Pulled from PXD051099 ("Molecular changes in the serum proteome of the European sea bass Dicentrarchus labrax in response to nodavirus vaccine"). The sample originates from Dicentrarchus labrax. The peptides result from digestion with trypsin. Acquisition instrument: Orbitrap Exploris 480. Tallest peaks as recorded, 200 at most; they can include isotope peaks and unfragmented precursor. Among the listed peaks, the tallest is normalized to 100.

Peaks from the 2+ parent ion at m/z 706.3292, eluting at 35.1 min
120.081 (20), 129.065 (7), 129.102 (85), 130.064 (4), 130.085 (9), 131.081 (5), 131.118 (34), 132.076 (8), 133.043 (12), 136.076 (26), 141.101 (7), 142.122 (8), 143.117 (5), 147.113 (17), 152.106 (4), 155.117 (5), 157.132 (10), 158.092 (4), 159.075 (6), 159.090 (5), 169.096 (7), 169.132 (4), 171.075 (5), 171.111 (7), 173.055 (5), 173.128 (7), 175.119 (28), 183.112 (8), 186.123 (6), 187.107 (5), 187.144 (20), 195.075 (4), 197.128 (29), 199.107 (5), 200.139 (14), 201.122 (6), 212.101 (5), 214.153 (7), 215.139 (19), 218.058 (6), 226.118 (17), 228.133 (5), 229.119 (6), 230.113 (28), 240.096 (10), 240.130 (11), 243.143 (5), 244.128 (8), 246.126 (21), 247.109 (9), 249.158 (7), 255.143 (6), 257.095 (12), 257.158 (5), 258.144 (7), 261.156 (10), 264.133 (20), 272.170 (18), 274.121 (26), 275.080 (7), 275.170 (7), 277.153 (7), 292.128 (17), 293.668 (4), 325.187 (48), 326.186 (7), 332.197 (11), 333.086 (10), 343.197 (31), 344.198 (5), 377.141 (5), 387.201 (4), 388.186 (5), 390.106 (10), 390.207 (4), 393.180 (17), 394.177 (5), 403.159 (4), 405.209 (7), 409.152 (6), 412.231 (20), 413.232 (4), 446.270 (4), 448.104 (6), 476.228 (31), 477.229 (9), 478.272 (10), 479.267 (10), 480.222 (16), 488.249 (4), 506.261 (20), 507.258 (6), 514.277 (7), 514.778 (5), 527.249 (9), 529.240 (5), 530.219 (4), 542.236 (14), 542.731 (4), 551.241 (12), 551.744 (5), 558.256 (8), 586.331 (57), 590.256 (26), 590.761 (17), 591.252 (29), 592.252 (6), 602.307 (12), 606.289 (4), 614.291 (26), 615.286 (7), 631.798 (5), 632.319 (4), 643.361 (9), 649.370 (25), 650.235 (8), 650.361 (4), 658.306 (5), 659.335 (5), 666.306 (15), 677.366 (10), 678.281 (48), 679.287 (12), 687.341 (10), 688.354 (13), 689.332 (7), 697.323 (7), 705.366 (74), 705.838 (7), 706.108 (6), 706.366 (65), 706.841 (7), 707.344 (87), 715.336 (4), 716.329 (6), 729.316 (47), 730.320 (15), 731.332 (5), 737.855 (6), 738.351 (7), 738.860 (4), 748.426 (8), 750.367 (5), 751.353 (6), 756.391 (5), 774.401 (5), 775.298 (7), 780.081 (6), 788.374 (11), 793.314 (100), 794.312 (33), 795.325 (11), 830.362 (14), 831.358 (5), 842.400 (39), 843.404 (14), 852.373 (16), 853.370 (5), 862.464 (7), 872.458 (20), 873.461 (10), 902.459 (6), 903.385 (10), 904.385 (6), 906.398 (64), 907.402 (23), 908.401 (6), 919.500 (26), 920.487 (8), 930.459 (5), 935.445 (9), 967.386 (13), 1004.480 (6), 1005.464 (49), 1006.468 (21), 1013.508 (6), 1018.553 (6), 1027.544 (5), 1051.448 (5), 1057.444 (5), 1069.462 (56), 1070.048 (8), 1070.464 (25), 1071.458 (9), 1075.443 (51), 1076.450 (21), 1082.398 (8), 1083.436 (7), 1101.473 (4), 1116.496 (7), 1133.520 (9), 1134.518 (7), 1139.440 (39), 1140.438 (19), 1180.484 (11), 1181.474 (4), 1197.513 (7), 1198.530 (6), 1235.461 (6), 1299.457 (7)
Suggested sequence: LTQYIDSN[+0.9840]GM[+15.9949]PR, probability 99%
Calculated monoisotopic mass: 1410.6449 Da | Precursor error: -0.8 ppm | Intensity explained: 38% | Protein's organism: Dicentrarchus labrax | Measured neutral mass: 1410.644 Da
Peak annotations: 793.314 (y7+); 906.398 (y8+); 1069.462 (y9+); 1005.464 (y9-CH4SO+); 325.187 (b3-H2O+); 678.281 (y6+); 729.316 (y7-CH4SO+); 842.400 (y8-CH4SO+); 794.312 (y7+ iso1); 476.228 (y4+); 343.197 (b3+); 591.252 (y5+); 197.128 (b2-H2O+); 175.119 (y1+); 614.291 (y6-CH4SO+); 590.256 (y10-H2O++); 136.076 (Y immonium); 1070.464 (y9+ iso1); 907.402 (y8+ iso1); 1006.468 (y9-CH4SO+ iso1); 412.231 (y4-CH4SO+); 187.144 (a2+); 506.261 (b4+); 215.139 (b2+); 272.170 (y2+); 590.761 (y10-H2O++ iso1); 730.320 (y7-CH4SO+ iso1); 843.404 (y8-CH4SO+ iso1); 679.287 (y6+ iso1); 1180.484 (y10-NH3+); 477.229 (y4+ iso1); 1133.520 (y10-CH4SO+); 1071.458 (y9+ iso2); 1134.518 (y10-CH4SO+ iso1); 775.298 (y7-H2O+); 697.323 (p-H2O++); 1197.513 (y10+); 592.252 (y5+ iso1); 908.401 (y8+ iso2); 255.143 (y2-NH3+); 344.198 (b3+ iso1); 1051.448 (y9-H2O+); 158.092 (y1-NH3+); 413.232 (y4-CH4SO+ iso1); 488.249 (b4-H2O+)